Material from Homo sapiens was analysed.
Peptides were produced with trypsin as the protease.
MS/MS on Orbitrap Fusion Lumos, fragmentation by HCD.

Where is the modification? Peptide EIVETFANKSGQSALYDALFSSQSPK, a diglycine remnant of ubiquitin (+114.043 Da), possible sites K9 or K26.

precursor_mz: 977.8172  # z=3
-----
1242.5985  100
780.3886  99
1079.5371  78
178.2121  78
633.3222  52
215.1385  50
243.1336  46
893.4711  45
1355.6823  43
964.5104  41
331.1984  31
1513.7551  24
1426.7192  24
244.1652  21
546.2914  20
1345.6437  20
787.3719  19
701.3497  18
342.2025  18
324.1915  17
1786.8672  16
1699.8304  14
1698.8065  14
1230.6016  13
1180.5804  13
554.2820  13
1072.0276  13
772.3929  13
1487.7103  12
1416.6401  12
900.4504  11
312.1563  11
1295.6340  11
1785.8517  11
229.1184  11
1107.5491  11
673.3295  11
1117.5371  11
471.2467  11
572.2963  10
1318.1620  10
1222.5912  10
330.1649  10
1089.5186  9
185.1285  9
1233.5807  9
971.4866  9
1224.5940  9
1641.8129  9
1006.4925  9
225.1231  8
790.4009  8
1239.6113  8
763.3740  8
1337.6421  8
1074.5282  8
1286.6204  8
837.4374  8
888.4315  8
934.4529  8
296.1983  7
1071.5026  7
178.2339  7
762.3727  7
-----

K9 is the modified position, so the peptide reads EIVETFANK[+114.0429]SGQSALYDALFSSQSPK. The evidence from y7+ at 780.3886, y10+ at 1079.5371 and y11+ at 1242.5985 fits K9 and not K26.

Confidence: high
Ions assigned:
mz,ion
185.1285,int(AL)
215.1385,a2+
225.1231,b2-H2O+
229.1184,int(VE)
243.1336,b2+
244.1652,y2+
312.1563,int(VET-H2O)
324.1915,b3-H2O+
330.1649,int(VET)
331.1984,y3+
342.2025,b3+
471.2467,b4+
546.2914,y5+
554.2820,b5-H2O+
572.2963,b5+
633.3222,y6+
701.3497,b6-H2O+
762.3727,y7-H2O+
772.3929,b7-H2O+
780.3886,y7+
790.4009,b7+
893.4711,y8+
964.5104,y9+
1079.5371,y10+
1180.5804,y21++
1222.5912,y22-NH3++
1224.5940,y11-H2O+
1242.5985,y11+
1286.6204,y23-H2O++
1295.6340,y23++
1355.6823,y12+
1426.7192,y13+
1487.7103,b13-H2O+
1513.7551,y14+
1641.8129,y15+
1785.8517,y17+
1786.8672,y17+ 13C